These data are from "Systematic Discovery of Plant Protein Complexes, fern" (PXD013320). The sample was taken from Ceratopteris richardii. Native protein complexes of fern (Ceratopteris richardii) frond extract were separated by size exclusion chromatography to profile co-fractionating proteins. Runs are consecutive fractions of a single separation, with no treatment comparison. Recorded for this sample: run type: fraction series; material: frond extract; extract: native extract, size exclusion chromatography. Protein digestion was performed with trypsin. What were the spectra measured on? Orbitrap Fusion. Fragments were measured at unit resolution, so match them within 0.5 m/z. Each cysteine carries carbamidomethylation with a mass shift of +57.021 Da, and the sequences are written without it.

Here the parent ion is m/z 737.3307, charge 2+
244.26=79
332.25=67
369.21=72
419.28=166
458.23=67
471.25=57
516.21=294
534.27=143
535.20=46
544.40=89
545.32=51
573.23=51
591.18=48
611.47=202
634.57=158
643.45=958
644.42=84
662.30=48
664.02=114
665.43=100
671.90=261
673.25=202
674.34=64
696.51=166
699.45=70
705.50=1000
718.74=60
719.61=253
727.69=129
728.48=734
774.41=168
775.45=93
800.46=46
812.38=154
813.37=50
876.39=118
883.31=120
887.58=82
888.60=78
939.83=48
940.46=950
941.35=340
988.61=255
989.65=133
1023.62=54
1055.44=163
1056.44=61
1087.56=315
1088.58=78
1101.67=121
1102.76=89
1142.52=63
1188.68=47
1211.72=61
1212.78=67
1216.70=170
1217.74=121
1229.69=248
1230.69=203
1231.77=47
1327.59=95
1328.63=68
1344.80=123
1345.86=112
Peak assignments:
332.25  y3 +GQK
419.28  y4 +S
665.43  y6 +M[Oxidation]V
812.38  y7 +M[Oxidation]
883.31  y8 +A
940.46  y9 +G
1087.56  y10 +F
544.40  y10^2
1188.68  y11 +T
643.45  y12^2 +P
671.90  y13^2 +G
534.27  b5
591.18  b6 +G
662.30  b7 +A
1055.44  b10 +M[Oxidation]M[Oxidation]V
1142.52  b11 +S
1327.59  b13 +GQ
369.21  b4-18
516.21  b5-18
573.23  b6-18
728.48  precursor-18^2
535.20  b5 13C
813.37  y7 13C
941.35  y9 13C
1056.44  b10 13C
1088.58  y10 13C
1328.63  b13 13C
Proposed peptide: MGPTFGAM[Oxidation]M[Oxidation]VSGQK
Assignment confidence: 0.99
Could also be: -
Mods: oxidation on M8 and oxidation on M9; Monoisotopic mass: 1472.6462 Da; Bond coverage: 11 of 13; Observed mass: 1472.647 Da; Stretches of unproven order: M9-V10, G12-Q13